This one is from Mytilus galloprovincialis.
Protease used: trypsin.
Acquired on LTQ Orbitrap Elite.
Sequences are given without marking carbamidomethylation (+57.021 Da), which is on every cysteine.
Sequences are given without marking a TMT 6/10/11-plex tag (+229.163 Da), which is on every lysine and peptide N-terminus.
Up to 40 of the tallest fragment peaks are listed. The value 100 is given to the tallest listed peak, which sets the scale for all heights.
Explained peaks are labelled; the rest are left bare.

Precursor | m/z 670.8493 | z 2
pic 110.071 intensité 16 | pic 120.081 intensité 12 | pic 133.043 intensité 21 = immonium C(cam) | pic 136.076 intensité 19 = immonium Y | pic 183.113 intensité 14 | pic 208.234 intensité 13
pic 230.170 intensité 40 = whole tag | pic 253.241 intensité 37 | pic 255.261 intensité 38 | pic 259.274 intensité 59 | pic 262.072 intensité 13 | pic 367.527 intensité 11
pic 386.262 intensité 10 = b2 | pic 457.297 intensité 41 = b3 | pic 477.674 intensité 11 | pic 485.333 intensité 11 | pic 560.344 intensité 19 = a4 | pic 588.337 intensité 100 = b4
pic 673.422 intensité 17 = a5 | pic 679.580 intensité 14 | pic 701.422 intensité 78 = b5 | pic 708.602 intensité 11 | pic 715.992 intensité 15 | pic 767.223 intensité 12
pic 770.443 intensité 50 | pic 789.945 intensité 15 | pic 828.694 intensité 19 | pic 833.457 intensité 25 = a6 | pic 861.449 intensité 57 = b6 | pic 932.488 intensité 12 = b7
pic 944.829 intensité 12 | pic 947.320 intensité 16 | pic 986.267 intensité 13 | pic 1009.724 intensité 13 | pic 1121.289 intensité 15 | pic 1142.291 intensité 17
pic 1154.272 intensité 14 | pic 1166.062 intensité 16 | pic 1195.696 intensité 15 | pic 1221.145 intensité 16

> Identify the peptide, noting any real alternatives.
GVAMLCALNY
Confidence: 0.98

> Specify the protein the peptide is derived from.
Uncharacterized protein (MGAL_10B083861, A0A8B6GFG3), residues 977 to 986.

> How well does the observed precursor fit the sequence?
The error is +0.7 ppm relative to the theoretical m/z of 670.8488.